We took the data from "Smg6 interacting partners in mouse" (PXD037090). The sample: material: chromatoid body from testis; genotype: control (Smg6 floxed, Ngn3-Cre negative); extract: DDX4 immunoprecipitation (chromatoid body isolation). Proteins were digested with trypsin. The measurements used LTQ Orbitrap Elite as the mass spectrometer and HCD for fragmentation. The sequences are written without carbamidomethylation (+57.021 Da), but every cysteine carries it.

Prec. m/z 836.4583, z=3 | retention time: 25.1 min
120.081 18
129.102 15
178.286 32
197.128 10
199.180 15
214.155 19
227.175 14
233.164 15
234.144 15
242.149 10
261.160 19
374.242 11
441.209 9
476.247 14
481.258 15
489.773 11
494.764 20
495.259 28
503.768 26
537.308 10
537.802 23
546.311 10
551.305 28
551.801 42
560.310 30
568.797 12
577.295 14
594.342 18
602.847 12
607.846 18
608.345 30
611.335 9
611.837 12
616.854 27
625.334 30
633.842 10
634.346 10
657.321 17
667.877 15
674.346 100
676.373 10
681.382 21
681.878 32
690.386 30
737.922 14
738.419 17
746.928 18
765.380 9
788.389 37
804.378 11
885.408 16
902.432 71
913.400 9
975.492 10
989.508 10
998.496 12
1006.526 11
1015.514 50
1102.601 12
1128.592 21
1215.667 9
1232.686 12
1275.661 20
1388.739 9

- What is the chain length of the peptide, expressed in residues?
  Residue count: 21.

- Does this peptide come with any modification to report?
  Modifications to report: none.

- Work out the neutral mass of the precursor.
  With 1.00728 as the proton mass, (m/z − 1.00728) × 3 = 2506.353 Da.

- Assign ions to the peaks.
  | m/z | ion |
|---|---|
| 674.346 | y6 |
| 902.432 | y8 |
| 1015.514 | y9 |
| 551.801 | b9-NH3^2 |
| 788.389 | y7 |
| 681.878 | b11-NH3^2 |
| 608.345 | b10-NH3^2 |
| 690.386 | b11^2 |
| 560.310 | b9^2 |
| 495.259 | b8-NH3^2 |
| 551.305 | b9-H2O^2 |
| 616.854 | b10^2 |
| 503.768 | b8^2 |
| 681.382 | b11-H2O^2 |
| 1128.592 | y10 |
| 494.764 | b8-H2O^2 |
| 1275.661 | y11 |
| 261.160 | internal-LF |
| 214.155 | a2 |
| 607.846 | b10-H2O^2 |
| 120.081 | imm(F) |
| 746.928 | b12^2 |
| 657.321 | y6-NH3 |
| 738.419 | b12-NH3^2 |
| 885.408 | y8-NH3 |
| 233.164 | internal-LF-CO |
| 199.180 | internal-IL-CO |
| 234.144 | y2 |
| 129.102 | y1-H2O |
| 227.175 | internal-IL |
| 476.247 | y4 |
| 737.922 | b12-H2O^2 |
| 577.295 | y5 |
| 1232.686 | b10 |
| 998.496 | y9-NH3 |
| 374.242 | internal-LLF |
| 1006.526 | b8 |
| 242.149 | b2 |
| 989.508 | b8-NH3 |
| 1215.667 | b10-NH3 |
| 765.380 | b6 |
| 441.209 | internal-PTNQ |
| 1388.739 | y12 |

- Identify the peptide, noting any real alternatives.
  QIEKHEQILLFLLNNPTNQSK
Match probability: 0.99
Also possible: none

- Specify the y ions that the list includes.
  y2, y4, y5, y6, y7, y8, y9, y10, y11 and y12.

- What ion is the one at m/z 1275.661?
  The signal at m/z 1275.661 corresponds to y11, namely the last 11 residues (FLLNNPTNQSK), charge 1+.

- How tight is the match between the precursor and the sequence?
  Expected m/z 836.4587; deviation -0.5 ppm.